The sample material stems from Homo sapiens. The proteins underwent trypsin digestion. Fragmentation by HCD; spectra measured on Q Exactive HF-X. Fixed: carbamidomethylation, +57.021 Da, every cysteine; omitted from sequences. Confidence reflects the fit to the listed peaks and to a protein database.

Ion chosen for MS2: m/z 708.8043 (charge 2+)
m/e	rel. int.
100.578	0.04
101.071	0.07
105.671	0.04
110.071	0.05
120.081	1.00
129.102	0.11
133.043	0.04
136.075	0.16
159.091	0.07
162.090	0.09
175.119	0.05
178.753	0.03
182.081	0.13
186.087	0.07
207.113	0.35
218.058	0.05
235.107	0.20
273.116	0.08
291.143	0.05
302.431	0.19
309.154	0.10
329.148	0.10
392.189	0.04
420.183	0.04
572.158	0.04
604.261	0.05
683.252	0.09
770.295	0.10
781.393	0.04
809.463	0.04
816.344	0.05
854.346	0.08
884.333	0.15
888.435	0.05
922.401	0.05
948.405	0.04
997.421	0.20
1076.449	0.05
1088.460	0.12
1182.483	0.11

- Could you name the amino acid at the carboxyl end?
  Tyrosine, i.e. Y.

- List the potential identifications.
  FSGQLNSHGCFY - 0.99

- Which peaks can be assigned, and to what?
  y1+ +Y 182.08
y2+ +F 329.15
y5+ +HGC 683.25
y6+ +S 770.30
y7+ +N 884.33
y8+ +L 997.42
y10+ +GQ 1182.48
b2+ +FS 235.11
b4+ +GQ 420.18
b10+ 1088.46
a2+ 207.11
a4+ 392.19
GQ internal 186.09
GC internal 218.06
SGQ internal 273.12
immonium Q 101.07
immonium H 110.07
immonium F 120.08
immonium C(cam) 133.04
immonium Y 136.08

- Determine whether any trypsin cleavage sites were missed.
  No site was missed.

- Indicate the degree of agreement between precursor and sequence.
  We calculate m/z 708.8037, so the error is +0.9 ppm.